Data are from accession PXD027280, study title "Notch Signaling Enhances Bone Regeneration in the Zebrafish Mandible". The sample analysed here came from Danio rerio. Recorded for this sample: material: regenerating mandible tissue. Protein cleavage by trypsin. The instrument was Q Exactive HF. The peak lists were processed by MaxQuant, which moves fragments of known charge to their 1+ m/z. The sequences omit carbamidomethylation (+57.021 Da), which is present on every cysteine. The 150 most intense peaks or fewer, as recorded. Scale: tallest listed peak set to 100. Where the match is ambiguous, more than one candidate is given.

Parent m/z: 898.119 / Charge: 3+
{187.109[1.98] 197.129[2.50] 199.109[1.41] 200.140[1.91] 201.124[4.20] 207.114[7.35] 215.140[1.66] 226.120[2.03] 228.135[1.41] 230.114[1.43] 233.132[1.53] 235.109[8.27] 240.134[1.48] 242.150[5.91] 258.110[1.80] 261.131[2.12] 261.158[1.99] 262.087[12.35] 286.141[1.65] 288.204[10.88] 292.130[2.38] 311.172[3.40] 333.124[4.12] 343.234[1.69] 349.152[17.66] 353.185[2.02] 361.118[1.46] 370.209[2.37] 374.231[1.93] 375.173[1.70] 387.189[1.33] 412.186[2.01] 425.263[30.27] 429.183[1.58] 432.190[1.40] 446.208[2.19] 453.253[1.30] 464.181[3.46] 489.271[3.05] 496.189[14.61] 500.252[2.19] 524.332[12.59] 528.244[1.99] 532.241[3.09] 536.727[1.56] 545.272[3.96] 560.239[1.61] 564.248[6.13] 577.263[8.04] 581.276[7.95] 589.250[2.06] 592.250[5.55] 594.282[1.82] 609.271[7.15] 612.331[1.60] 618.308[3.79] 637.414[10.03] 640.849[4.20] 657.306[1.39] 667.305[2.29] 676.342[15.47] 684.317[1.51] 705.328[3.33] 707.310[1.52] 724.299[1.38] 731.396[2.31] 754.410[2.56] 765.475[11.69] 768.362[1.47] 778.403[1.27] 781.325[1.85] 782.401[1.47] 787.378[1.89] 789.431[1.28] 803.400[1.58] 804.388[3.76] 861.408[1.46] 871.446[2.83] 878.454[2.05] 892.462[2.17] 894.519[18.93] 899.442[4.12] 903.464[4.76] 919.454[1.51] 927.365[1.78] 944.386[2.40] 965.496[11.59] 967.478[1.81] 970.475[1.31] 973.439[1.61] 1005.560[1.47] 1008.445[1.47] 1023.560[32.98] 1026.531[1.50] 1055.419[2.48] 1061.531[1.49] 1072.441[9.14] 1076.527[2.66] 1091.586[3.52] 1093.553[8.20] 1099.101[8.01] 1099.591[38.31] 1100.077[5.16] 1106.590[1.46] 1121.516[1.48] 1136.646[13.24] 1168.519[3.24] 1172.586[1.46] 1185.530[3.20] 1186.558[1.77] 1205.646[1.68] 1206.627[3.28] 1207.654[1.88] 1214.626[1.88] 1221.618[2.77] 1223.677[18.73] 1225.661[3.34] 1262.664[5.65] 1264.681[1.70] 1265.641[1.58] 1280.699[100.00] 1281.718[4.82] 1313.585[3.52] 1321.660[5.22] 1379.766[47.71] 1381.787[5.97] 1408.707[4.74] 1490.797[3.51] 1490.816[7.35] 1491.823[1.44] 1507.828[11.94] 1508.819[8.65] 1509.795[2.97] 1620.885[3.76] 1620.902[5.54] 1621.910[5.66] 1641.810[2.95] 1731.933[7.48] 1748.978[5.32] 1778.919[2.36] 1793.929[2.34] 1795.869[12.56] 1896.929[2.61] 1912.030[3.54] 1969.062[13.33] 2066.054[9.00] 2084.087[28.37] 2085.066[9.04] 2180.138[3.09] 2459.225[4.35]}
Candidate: YANM(+15.99)LN(+0.98)GYQLQVGSLEEQLVHLR
P(correct): 98%
Competing matches: n/a
Modified residues: oxidation on M4 and deamidation on N6; Theoretical neutral mass: 2691.3327 Da; Share of listed intensity explained: 64%; Cleavages seen: 20 of 22; Taxon: Danio rerio; Measured neutral mass: 2691.335 Da
Matched peaks: 288.204 = y2+, 425.263 = y3+, 524.332 = y4+, 637.414 = y5+, 765.475 = y6+, 894.519 = y7+, 1023.560 = y8+, 1136.646 = y9+, 1223.677 = y10+, 1280.699 = y11+, 640.849 = y11++, 1379.766 = y12+, 1507.828 = y13+, 754.410 = y13++, 1620.902 = y14+, 1748.978 = y15+, 1912.030 = y16+, 1969.062 = y17+, 2084.087 = y18+, 235.109 = b2+, 349.152 = b3+, 496.189 = b4+, 609.271 = b5+, 724.299 = b6+, 781.325 = b7+, 944.386 = b8+, 1072.441 = b9+, 1185.530 = b10+, 1313.585 = b11+, 1005.560 = y8-H2O+, 1490.797 = y13-NH3+, 1731.933 = y15-NH3+, 2066.054 = y18-H2O+, 2180.138 = y19-NH3+, 432.190 = b4-CH4SO+, 545.272 = b5-CH4SO+, 592.250 = b5-NH3+, 927.365 = b8-NH3+, 1008.445 = b9-CH4SO+, 1055.419 = b9-NH3+, 207.114 = a2+, 581.276 = a5+, 200.140 = int QV-CO, 201.124 = int SL, 228.135 = int QV, 230.114 = int EQ-CO, 242.150 = int QL, 258.110 = int EQ, 262.087 = int NM(+15.99), 286.141 = int LN(+0.98)G, 292.130 = int YQ, 333.124 = int ANM(+15.99), 370.209 = int QLQ, 375.173 = int NM(+15.99)L, 387.189 = int GSLE, 446.208 = int ANM(+15.99)L, 464.181 = int N(+0.98)GYQ, 1508.819 = y13+ isotope, 1621.910 = y14+ isotope